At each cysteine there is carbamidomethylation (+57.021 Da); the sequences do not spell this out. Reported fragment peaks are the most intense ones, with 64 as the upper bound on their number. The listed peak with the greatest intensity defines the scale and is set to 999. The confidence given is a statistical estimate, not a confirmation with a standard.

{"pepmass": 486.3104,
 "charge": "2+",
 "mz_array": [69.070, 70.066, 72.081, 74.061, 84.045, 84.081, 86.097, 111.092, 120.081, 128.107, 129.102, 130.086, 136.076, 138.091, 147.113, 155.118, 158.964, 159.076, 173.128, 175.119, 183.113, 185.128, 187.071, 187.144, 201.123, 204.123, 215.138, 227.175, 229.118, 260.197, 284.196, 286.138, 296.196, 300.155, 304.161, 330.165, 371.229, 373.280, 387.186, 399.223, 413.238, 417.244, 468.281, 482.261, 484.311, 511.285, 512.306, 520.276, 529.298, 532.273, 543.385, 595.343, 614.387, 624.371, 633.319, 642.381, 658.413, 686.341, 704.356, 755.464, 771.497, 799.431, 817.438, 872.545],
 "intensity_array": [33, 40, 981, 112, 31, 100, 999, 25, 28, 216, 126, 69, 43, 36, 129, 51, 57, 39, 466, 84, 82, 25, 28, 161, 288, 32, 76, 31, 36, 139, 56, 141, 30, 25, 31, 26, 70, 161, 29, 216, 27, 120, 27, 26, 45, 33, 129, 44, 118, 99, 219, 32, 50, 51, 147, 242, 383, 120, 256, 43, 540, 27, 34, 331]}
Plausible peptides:
1. VTLDGILLK | firm
Precursor error: -0.0 ppm
Intensity explained: 70%
Cleavages seen: 7 of 8
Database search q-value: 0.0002
Protein: Putative Surface associated S-layer protein (NCAV_0188, A0A2K5AP17)
Order not fixed by the main ion series: G5-I6
Identified fragments: 86.097 [Imm-L/I]; 72.081 [Imm-V]; 771.497 [y7]; 173.128 [a2]; 658.413 [y6]; 872.545 [y8]; 201.123 [b2]; 543.385 [y5]; 399.223 [LDGI internal]; 187.144 [TL-CO internal]; 373.280 [y3]; 286.138 [LDG internal]; 260.197 [y2]; 147.113 [y1]; 129.102 [y1-H2O]; 74.061 [Imm-T]; 84.081 [Imm-K-NH3]; 183.113 [b2-H2O]; 215.138 [TL internal]; 130.086 [y1-NH3]; 284.196 [GIL internal]; 229.118 [LD internal]; 227.175 [IL internal]; 296.196 [b3-H2O]; 387.186 [TLDG internal]; 330.165 [TLD internal]

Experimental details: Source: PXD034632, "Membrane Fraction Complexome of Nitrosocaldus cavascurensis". The sample material stems from Candidatus Nitrosocaldus cavascurensis. Sample conditions: material: cell membrane fraction; medium: freshwater medium with 1 mM ammonium chloride and 1 mM pyruvate; setting: bioreactor batch culture at 68 °C, pH 7.0; extract: n-dodecyl-beta-D-maltoside solubilized membrane proteins, blue-native PAGE gel bands. Digestion: trypsin. Tandem mass spectra were obtained on Q Exactive HF. These are deconvoluted peaks, so an ion of higher charge, the precursor included, can appear at its 1+ m/z.